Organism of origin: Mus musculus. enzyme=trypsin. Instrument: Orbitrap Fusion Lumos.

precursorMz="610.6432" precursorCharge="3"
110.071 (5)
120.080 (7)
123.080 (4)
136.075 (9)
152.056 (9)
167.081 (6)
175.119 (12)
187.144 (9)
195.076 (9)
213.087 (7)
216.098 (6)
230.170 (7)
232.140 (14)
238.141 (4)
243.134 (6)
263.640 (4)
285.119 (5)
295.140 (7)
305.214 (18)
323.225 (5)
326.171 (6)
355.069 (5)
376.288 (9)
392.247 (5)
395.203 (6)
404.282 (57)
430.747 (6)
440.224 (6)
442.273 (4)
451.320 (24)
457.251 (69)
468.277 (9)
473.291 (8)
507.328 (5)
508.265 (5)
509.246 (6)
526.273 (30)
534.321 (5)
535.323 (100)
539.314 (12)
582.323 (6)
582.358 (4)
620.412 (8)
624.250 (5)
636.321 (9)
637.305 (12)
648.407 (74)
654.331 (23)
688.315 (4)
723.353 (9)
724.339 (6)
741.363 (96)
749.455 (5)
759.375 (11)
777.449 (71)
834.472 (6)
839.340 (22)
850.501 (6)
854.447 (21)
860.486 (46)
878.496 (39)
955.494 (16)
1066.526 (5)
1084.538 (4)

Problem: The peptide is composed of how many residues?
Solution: The peptide has 13 residues.

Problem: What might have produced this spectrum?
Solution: (tmtpro)-VMLETLSQS(ph)PQGR 0.99

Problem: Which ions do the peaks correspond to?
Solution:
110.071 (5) n/a
120.080 (7) n/a
123.080 (4) n/a
136.075 (9) n/a
152.056 (9) n/a
167.081 (6) n/a
175.119 (12) y1+
187.144 (9) n/a
195.076 (9) n/a
213.087 (7) n/a
216.098 (6) int(SQ)
230.170 (7) n/a
232.140 (14) y2+
238.141 (4) n/a
243.134 (6) int(LE)
263.640 (4) y5-H3PO4++
285.119 (5) n/a
295.140 (7) n/a
305.214 (18) cleaved tag
323.225 (5) n/a
326.171 (6) n/a
355.069 (5) n/a
376.288 (9) a1+
392.247 (5) n/a
395.203 (6) n/a
404.282 (57) b1+
430.747 (6) n/a
440.224 (6) y4-NH3+
442.273 (4) n/a
451.320 (24) n/a
457.251 (69) y4+
468.277 (9) n/a
473.291 (8) n/a
507.328 (5) a2+
508.265 (5) n/a
509.246 (6) n/a
526.273 (30) y5-H3PO4+
534.321 (5) n/a
535.323 (100) b2+
539.314 (12) n/a
582.323 (6) n/a
582.358 (4) n/a
620.412 (8) a3+
624.250 (5) y5+
636.321 (9) n/a
637.305 (12) n/a
648.407 (74) b3+
654.331 (23) y6-H3PO4+
688.315 (4) n/a
723.353 (9) n/a
724.339 (6) n/a
741.363 (96) y7-H3PO4+
749.455 (5) a4+
759.375 (11) n/a
777.449 (71) b4+
834.472 (6) n/a
839.340 (22) y7+
850.501 (6) a5+
854.447 (21) y8-H3PO4+
860.486 (46) b5-H2O+
878.496 (39) b5+
955.494 (16) y9-H3PO4+
1066.526 (5) n/a
1084.538 (4) y10-H3PO4+

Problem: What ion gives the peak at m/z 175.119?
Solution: m/z 175.119 is assigned as y1+, that is, the last residue (R), charge 1+.